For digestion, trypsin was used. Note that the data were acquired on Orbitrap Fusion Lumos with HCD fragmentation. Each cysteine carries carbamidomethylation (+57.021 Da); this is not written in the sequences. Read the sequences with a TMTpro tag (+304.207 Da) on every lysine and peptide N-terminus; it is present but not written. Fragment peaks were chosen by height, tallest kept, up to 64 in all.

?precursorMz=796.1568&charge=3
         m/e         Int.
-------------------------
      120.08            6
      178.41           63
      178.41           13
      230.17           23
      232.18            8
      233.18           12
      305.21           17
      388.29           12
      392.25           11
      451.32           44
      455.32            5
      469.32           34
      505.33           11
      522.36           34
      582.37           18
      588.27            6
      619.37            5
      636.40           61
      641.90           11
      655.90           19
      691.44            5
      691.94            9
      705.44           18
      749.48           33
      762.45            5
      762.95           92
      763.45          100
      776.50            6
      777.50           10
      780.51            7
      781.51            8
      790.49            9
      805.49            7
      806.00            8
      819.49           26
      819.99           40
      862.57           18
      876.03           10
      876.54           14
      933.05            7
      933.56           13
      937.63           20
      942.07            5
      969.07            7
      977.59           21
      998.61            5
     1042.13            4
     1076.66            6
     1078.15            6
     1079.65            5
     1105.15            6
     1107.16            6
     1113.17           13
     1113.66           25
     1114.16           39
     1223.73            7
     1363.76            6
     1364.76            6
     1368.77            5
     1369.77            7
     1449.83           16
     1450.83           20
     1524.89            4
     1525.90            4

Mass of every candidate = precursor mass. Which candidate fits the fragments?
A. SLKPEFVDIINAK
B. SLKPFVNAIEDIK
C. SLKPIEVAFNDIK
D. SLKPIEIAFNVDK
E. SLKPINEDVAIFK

Candidate A.

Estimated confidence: 99%
What each peak is: {"b8(2+) isotope": 763.45, "b8(2+)": 762.95, "y3": 636.40, "y1": 451.32, "b9(2+) isotope": 819.99, "b3(2+)": 469.32, "y2": 522.36, "y4": 749.48, "b9(2+)": 819.49, "y6": 977.59, "b3": 937.63, "y10 isotope": 1450.83, "b6(2+)": 655.90, "b7(2+)": 705.44, "b5(2+)": 582.37, "y5": 862.57, "intact tag": 305.21, "y10": 1449.83, "b10(2+) isotope": 876.54, "b11(2+) isotope": 933.56, "b2": 505.33, "b1": 392.25, "b10(2+)": 876.03, "precursor-NH3(3+)": 790.49, "b11(2+)": 933.05, "y8": 1223.73, "F immonium": 120.08, "y7": 1076.66, "int. PEFVD": 588.27, "y3-NH3": 619.37, "b8 isotope": 1525.90, "b8": 1524.89}